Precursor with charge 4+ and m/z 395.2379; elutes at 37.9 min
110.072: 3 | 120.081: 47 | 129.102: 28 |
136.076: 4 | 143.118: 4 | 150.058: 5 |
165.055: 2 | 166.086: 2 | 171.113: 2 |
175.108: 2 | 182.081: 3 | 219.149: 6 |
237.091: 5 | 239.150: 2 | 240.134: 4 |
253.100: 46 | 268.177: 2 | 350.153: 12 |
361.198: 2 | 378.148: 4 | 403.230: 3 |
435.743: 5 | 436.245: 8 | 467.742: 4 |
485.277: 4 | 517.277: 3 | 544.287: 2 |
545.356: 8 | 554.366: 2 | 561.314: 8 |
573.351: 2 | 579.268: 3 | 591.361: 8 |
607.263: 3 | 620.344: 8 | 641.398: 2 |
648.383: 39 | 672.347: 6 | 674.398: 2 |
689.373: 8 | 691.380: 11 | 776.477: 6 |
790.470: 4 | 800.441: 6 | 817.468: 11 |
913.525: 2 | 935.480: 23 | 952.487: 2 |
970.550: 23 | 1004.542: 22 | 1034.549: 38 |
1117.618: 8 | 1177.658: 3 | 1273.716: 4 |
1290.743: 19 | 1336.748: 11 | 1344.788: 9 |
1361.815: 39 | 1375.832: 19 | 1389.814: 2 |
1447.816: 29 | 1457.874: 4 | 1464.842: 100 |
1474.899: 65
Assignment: KRFEQKGFRLVGL
How sure: 0.90
Runners-up: none in contention
Modified residues: none; Chemical formula: C73H120N22O17; Precursor mass error: +1.5 ppm; Explained intensity: 20%; Order taken from the database: K1-E4, G7-R9, G12-L13
Annotated peaks: imm. F = 120.081 | b2-NH3 = 268.177 | b4-NH3 = 544.287 | b4 = 561.314 | b5-NH3 = 672.347 | b5 = 689.373 | b6-NH3 = 800.441 | b6 = 817.468 | b9 = 1177.658 | b10-NH3 = 1273.716 | b10 = 1290.743 | a11 = 1361.815 | b11 = 1389.814
Apparently also in the isolation window: VAKVGVSM [z=2] - y1 = 150.058 | b2 = 171.113 | y2 = 237.091 | b6 = 554.366 | y6 = 620.344 | b7 = 641.398 | y7 = 691.380

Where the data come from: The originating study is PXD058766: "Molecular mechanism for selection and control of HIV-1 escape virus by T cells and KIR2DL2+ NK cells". Species in the dataset: Homo sapiens and Human immunodeficiency virus 1. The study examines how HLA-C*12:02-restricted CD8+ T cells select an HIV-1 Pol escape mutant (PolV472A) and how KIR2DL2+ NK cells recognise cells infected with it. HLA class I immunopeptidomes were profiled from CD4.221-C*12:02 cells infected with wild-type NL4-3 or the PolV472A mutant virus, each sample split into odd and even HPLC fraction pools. Recorded for this sample: strain: CD4.221-C*12:02; material: B lymphoblastoid cells; treatment: HIV-1 NL4-3 PolV472A infection; genotype: virus Pol V472A mutant; time: 3 days post infection; extract: HLA class I peptides (W6/32 immunoprecipitation); fraction: even fraction pool. Sample preparation did not include digestion with a protease. Instrument for these spectra: Q Exactive HF.